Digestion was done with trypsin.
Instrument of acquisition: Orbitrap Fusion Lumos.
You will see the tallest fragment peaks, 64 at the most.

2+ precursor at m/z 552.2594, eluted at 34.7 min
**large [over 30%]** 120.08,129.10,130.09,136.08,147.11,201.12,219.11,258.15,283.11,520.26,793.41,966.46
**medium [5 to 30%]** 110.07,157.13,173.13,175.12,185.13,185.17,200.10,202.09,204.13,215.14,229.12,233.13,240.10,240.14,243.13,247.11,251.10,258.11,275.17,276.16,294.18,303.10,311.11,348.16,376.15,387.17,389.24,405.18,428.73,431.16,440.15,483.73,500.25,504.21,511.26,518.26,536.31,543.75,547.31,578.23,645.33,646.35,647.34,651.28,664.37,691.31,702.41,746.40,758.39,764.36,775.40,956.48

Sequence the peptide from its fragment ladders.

With a charge of 2+, the precursor at m/z 552.2594 amounts to 1102.504 Da as a neutral molecule.

y ions, from the C-terminus, starting at water plus a proton (19.018):
y1 147.11: +128.09 = K
y2 276.16: +129.05 = E
y3 389.24: +113.08 = L/I
y4 536.31: +147.07 = F
y5 664.37: +128.06 = Q
y6 793.41: +129.04 = E
y7 956.48: +163.07 = Y
Remaining mass between the last y ion and MH+: 147.03 = M(+15.99)

b ions, from the N-terminus, starting at a proton (1.007):
b2 311.11: +310.10 = possibly M(+15.99) + Y
b3 440.15: +129.04 = E

Match: M[Oxidation]YEQFLEK, calculated mass 1102.500 Da. The steps do not tell L from I, so the letters chosen there are not shown by the ladders.

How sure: 0.99
Peak annotations: y1 at 147.11, y2 at 276.16, y3 at 389.24, y4 at 536.31, y5 at 664.37, y6 at 793.41, y7 at 956.48, b2 at 311.11, b3 at 440.15, y1-18 at 129.10, y1-17 at 130.09, y2-18 at 258.15, y5-17 at 647.34, y6-18 at 775.40, b2-64 at 247.11, b3-64 at 376.15, b4-64 at 504.21, b5-64 at 651.28, b6-64 at 764.36, a2 at 283.11, prec-64^2 at 520.26, prec-17^2 at 543.75, internal LE-28 at 215.14, internal EQ-18 at 240.10, internal LE at 243.13, internal EQ at 258.11, internal EQF-18 at 387.17, internal EQF at 405.18, internal EQFL at 518.26, Imm-F at 120.08, Imm-Y at 136.08